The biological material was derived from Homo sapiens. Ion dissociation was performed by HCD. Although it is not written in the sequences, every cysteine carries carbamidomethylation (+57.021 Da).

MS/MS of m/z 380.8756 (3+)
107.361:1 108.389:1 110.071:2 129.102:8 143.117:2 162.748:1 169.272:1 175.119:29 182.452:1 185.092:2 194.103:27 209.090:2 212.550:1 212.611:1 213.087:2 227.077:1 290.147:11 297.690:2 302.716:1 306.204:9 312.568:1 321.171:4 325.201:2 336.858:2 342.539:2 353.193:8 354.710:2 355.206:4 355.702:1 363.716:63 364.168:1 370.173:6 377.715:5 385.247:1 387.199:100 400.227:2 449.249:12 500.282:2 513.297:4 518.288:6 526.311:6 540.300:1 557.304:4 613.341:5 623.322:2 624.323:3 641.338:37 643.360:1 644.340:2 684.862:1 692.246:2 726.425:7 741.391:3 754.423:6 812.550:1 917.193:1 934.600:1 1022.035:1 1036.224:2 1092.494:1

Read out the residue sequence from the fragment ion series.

The uncharged mass of the precursor at m/z 380.8756 (3+) is 1139.605 Da.

Reading from the C-terminal end, the y series starts at water plus a proton (19.018):
y1 175.119: +156.101 = R
y2 290.147: +115.028 = D
y3 387.199: +97.052 = P
y4 500.282: +113.083 = L/I
y5 557.304: +57.022 = G
y6 644.340: +87.036 = S
y7 741.391: +97.051 = P
Last y -> MH+ (whole peptide): 399.22 = a gap, left open

We read the b series from the N-terminus, starting from a proton (1.007):
b? 400.227: +399.220 = a gap, left open
b? 641.338: +241.111 = a gap, left open
b? 754.423: +113.085 = L/I
Going from the last b ion to the whole peptide (MH+ minus water): 368.18 = a gap, left open

Result: [gap 399.220]PSGLPDR, incomplete where a mass is shown. L is written for L/I.

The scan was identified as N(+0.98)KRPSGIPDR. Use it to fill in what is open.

N(+0.98)KR accounts for the 399.220 gap (calc. 399.223).
Total: 1139.605 Da calculated, 1139.605 Da from the precursor.

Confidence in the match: confident
Fragment ions: {"y1": 175.119, "int. PS": 185.092, "y3++": 194.103, "int. PD": 213.087, "y2": 290.147, "b6++": 321.171, "y3-NH3": 370.173, "b7++": 377.715, "y3": 387.199, "b3": 400.227, "y8++": 449.249, "y4": 500.282, "y9++": 513.297, "y5": 557.304, "a6": 613.341, "b6-H2O": 623.322, "b6": 641.338, "y6": 644.340, "a7": 726.425, "y7": 741.391, "b7": 754.423}